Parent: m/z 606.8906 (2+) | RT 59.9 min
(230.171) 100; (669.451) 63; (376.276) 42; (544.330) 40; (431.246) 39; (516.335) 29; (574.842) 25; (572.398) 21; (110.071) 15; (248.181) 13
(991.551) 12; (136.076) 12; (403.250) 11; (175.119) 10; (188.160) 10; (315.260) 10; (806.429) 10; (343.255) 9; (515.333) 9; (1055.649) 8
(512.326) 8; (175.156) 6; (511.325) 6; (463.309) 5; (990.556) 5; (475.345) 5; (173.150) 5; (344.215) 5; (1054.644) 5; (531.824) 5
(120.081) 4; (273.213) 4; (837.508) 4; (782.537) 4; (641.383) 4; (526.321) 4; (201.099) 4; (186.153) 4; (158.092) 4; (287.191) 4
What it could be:
1. [+229.1629]-GGSLPPVK[+229.1629], probability 99%
Chemical formula: C50[13C]8H99N11[15N]2O14 | Mass error: +1.9 ppm | Matched intensity: 64% | Cleavages seen: 7 of 7 | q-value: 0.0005 | Species: Homo sapiens | Residues whose order the peaks leave open: none
Explained peaks: whole tag (230.171); b1 (287.191); b2 (344.215); y1 (376.276); a3 (403.250); b3 (431.246); y2 (475.345); a4 (516.335); b4-18 (526.321); b4 (544.330); y3 (572.398); b5 (641.383); y4 (669.451); y5 (782.537); b7 (837.508)

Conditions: Sample species: Homo sapiens. The sample: strain: HUDEP2; material: cells; mixed conditions: wild type and HBB knockout. Proteolytic enzyme: trypsin. Peptides were fragmented with HCD and the spectra were recorded on LTQ Orbitrap.